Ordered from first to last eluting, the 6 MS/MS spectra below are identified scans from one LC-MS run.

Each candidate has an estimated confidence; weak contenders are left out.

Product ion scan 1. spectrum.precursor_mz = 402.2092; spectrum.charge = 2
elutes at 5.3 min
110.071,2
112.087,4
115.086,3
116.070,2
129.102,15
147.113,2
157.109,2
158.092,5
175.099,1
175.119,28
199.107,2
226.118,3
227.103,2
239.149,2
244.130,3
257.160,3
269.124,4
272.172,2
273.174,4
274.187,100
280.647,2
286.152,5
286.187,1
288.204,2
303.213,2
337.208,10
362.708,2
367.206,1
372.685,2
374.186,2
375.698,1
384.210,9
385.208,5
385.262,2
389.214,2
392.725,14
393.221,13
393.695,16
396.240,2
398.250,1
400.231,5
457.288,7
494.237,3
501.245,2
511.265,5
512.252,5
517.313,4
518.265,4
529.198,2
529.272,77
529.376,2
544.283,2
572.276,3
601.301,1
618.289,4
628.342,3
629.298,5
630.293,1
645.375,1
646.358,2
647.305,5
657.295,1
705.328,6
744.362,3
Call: REAGSAGR
Estimated confidence: confident
Monoisotopic mass: 802.4046 Da
Error: -0.9 ppm
Bonds covered: 5 of 7
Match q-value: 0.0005
Neutral mass: 802.404 Da
Peak labels: 112.09 immonium R-NH3; 157.11 y1-H2O; 158.09 y1-NH3; 175.12 y1; 269.12 b2-NH3; 286.15 b2; 393.70 precursor-NH3 2+; 501.25 b5; 518.27 y6; 544.28 a6; 572.28 b6; 601.30 a7; 629.30 b7; 630.29 y7-NH3; 647.31 y7

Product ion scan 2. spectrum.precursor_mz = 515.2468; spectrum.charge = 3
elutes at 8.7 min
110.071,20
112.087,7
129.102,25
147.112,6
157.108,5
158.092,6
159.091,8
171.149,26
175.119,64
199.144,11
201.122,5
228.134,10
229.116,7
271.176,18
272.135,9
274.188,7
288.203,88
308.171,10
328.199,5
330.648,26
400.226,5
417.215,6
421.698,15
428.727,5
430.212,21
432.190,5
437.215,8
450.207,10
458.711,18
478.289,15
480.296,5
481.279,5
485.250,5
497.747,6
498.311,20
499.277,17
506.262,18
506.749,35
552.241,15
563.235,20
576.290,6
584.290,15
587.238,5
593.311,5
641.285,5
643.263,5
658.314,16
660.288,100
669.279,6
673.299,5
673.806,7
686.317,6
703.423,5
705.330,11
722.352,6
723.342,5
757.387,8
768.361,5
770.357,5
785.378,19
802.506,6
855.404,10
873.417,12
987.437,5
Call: VVDDKGNGVPCNNGR
Estimated confidence: probable
Monoisotopic mass: 1542.7209 Da
Error: -1.5 ppm
Bonds covered: 6 of 14
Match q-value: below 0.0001
Neutral mass: 1542.719 Da
Peak labels: 112.09 immonium R-NH3; 157.11 y1-H2O; 158.09 y1-NH3; 171.15 a2; 175.12 y1; 199.14 b2; 330.65 y6 2+; 563.24 y5; 643.26 y6-NH3; 660.29 y6; 673.30 y13 2+; 673.81 y13 2+ isotope; 757.39 a8; 785.38 b8; 987.44 y10

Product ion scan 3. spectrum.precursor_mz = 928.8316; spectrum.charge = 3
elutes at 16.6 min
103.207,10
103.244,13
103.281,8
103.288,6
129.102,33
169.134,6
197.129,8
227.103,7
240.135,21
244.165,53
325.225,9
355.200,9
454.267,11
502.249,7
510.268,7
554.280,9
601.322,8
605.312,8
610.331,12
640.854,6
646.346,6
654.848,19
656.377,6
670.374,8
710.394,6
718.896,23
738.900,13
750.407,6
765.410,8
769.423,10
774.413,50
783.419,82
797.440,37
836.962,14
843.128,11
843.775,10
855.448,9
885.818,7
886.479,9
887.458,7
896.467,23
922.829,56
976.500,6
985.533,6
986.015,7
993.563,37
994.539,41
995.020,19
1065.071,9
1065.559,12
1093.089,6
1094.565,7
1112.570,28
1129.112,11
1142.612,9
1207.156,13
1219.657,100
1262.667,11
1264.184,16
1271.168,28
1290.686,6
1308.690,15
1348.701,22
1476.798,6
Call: EKGGGVKAQQEPVKEPEPVPVVEEPK
Estimated confidence: confident
Monoisotopic mass: 2783.4705 Da
Error: +0.9 ppm
Bonds covered: 15 of 25
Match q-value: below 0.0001
Neutral mass: 2783.473 Da
Peak labels: 129.10 y1-H2O; 169.13 internal PV-CO; 197.13 internal PV; 227.10 internal EP; 240.14 b2-H2O; 244.17 y2; 325.23 internal PVK; 355.20 y3-H2O; 454.27 internal EPVK; 502.25 y4; 510.27 b6-H2O; 554.28 internal PVVEE; 601.32 y5; 605.31 b12 2+; 610.33 y11 2+; 654.85 b13 2+; 656.38 b7; 718.90 b14 2+; 738.90 y13 2+; 774.41 b15-H2O 2+; 783.42 b15 2+; 797.44 y7; 836.96 y15 2+; 885.82 y25 3+; 887.46 b17-H2O 2+; 896.47 b17 2+; 922.83 precursor-H2O 3+; 985.53 b19-H2O 2+; 986.02 b19-NH3 2+; 993.56 y9; 994.54 b19 2+; 1065.07 y19 2+; 1094.57 b11-H2O; 1112.57 b11; 1129.11 y20 2+; 1207.16 y22 2+; 1219.66 y11; 1262.67 b24-NH3 2+; 1264.18 y24 2+; 1271.17 b24 2+; 1290.69 b13-H2O; 1308.69 b13; 1348.70 y12; 1476.80 y13

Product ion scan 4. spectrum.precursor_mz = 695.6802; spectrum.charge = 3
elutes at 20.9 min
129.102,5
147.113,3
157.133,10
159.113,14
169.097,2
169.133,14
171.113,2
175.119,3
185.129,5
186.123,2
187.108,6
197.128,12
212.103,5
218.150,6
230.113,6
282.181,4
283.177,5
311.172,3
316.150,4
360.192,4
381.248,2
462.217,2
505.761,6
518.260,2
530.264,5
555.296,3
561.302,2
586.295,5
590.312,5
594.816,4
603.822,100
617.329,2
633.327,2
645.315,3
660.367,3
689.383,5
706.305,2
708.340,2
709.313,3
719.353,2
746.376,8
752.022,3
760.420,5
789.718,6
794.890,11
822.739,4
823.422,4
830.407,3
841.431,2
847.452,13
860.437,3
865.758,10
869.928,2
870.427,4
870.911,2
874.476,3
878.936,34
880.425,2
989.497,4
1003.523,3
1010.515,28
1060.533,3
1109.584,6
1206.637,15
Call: AGTVPAPSHTDIDYSRLER
Estimated confidence: probable
Monoisotopic mass: 2084.0287 Da
Error: -4.7 ppm
Bonds covered: 5 of 18
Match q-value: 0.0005
Neutral mass: 2084.019 Da
Peak labels: 175.12 y1; 212.10 b3-H2O; 230.11 b3; 311.17 b4-H2O; 794.89 y13 2+; 830.41 y14 2+; 869.93 y15-H2O 2+; 870.43 y15-NH3 2+; 878.94 y15 2+

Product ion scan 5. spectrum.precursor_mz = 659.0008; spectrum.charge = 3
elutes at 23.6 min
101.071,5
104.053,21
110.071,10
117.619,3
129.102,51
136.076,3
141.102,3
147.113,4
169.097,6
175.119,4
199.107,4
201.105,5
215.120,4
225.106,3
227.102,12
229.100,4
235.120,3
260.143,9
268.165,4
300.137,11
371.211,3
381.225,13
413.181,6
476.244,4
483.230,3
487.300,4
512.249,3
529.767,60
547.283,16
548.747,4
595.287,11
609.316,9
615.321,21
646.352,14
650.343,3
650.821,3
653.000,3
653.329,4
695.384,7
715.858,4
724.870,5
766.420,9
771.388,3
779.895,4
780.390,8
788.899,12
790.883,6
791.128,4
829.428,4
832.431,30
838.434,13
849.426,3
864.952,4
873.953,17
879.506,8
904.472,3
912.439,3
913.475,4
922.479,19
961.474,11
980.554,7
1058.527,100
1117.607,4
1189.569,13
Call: MPAVQEMAHTLAGKEPHK
Estimated confidence: confident
Monoisotopic mass: 1973.9815 Da
Error: -0.5 ppm
Bonds covered: 12 of 17
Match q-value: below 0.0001
Neutral mass: 1973.981 Da
Peak labels: 101.07 immonium Q; 104.05 immonium M; 110.07 immonium H; 129.10 y1-H2O; 147.11 y1; 201.11 a2; 229.10 b2; 268.17 internal PAV; 300.14 b3; 381.23 y3; 548.75 b10 2+; 615.32 y17 3+; 653.00 precursor-H2O 3+; 653.33 precursor-NH3 3+; 695.38 y6; 715.86 y13-H2O 2+; 724.87 y13 2+; 766.42 y7; 779.90 y14-H2O 2+; 780.39 y14-NH3 2+; 788.90 y14 2+; 829.43 y15-H2O 2+; 838.43 y15 2+; 864.95 y16-H2O 2+; 873.95 y16 2+; 879.51 y8; 913.48 y17-H2O 2+; 922.48 y17 2+; 980.55 y9; 1117.61 y10
Probably mixed in: KMPEWVAETAR (2+), giving 175.12 y1; 260.14 b2; 476.24 y4; 547.28 y5; 646.35 y6; 771.39 b6; 832.43 y7; 961.47 y8; 1058.53 y9; 1189.57 y10

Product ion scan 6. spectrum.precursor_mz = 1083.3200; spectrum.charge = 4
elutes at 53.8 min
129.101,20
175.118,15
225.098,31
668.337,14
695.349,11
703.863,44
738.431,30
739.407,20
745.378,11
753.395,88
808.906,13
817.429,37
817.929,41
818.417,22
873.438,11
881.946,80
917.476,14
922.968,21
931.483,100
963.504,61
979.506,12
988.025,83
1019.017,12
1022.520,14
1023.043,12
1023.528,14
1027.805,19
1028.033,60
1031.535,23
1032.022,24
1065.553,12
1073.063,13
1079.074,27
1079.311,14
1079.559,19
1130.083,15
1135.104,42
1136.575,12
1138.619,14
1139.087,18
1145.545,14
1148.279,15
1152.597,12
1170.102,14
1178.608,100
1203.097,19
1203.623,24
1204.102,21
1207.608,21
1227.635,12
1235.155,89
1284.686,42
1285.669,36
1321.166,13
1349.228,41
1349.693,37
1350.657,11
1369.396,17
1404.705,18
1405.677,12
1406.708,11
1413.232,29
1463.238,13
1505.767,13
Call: AKHSHEKEFIQAVQEVLSTIEPVLAANSKYEDHAILER
Estimated confidence: probable
Monoisotopic mass: 4329.2393 Da
Error: +2.7 ppm
Bonds covered: 18 of 37
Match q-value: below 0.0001
Neutral mass: 4329.251 Da
Peak labels: 175.12 y1; 225.10 internal HS; 668.34 b11 2+; 695.35 b12-NH3 2+; 703.86 b12 2+; 738.43 y6; 753.40 b13 2+; 808.91 y14 2+; 817.43 b14 2+; 817.93 b14 2+ isotope; 818.42 b7; 873.44 b15-NH3 2+; 881.95 b15 2+; 922.97 b16-NH3 2+; 931.48 b16 2+; 963.50 y17 2+; 979.51 b17-NH3 2+; 988.03 b17 2+; 1019.02 y18-H2O 2+; 1022.52 b18-H2O 2+; 1023.04 b18-NH3 2+; 1028.03 y18 2+; 1031.54 b18 2+; 1065.55 y37 4+; 1073.06 b19-H2O 2+; 1079.07 precursor-NH3 4+; 1079.56 y29 3+; 1130.08 b20-NH3 2+; 1135.10 y20 2+; 1138.62 b20 2+; 1145.55 y9; 1170.10 y21-NH3 2+; 1178.61 y21 2+; 1207.61 b10; 1235.16 y22 2+; 1284.69 y23 2+; 1349.23 y24 2+; 1404.71 y25-NH3 2+; 1406.71 b12; 1413.23 y25 2+; 1505.77 b13

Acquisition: The sample derives from Akkermansia muciniphila ATCC BAA-835. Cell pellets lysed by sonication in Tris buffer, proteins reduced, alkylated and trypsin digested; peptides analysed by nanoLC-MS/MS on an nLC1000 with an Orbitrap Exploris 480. Experimental condition: strain: MucT (ATCC BAA-835); material: cells; medium: basal medium; treatment: vehicle control; time: 12 h. The peptides result from digestion with trypsin. The instrument in this experiment was Orbitrap Exploris 480; ions were fragmented by HCD.